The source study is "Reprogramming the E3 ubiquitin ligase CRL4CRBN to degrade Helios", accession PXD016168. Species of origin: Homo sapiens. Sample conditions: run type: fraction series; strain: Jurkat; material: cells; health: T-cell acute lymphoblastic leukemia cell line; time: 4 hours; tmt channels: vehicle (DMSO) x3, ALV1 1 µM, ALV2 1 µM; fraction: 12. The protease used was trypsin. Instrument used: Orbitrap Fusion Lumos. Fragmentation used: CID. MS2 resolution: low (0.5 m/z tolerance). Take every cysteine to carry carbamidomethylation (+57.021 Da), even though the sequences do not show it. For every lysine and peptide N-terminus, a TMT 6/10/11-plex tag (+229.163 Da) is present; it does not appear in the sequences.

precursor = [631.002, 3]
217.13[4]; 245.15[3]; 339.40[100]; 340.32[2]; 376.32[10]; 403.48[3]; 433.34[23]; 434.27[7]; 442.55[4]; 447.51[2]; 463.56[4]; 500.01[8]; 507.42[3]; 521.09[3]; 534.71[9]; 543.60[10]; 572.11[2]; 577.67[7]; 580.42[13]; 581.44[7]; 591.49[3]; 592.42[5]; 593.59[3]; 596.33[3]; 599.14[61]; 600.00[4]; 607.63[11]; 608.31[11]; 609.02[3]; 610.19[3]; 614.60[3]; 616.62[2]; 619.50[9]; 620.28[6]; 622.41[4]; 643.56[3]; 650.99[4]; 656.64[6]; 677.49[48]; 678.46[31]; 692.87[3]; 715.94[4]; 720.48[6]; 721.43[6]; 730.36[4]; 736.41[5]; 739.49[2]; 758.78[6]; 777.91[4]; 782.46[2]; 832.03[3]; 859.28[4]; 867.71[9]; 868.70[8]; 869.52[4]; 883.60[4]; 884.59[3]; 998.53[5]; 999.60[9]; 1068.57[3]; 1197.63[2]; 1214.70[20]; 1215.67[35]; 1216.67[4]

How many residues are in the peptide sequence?
Residue count: 12.

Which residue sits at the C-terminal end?
Lysine, K.

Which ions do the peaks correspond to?
339.40 -> y4++, 376.32 -> y1, 433.34 -> y2, 434.27 -> y2 M+1, 447.51 -> y6++, 500.01 -> b6++, 534.71 -> b7-H2O++ or b7-NH3++, 543.60 -> b7++, 580.42 -> y3, 591.49 -> b3, 599.14 -> b8-H2O++, 607.63 -> b8++, 650.99 -> y9++, 677.49 -> y4, 720.48 -> b4, 883.60 -> b5, 998.53 -> b6, 1214.70 -> b8

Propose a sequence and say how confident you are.
LTFEYDSEPFGK
Conf.: high
Not ruled out: none

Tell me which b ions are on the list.
b3, b4, b5, b6, b7 and b8.

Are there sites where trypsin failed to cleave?
No site was missed.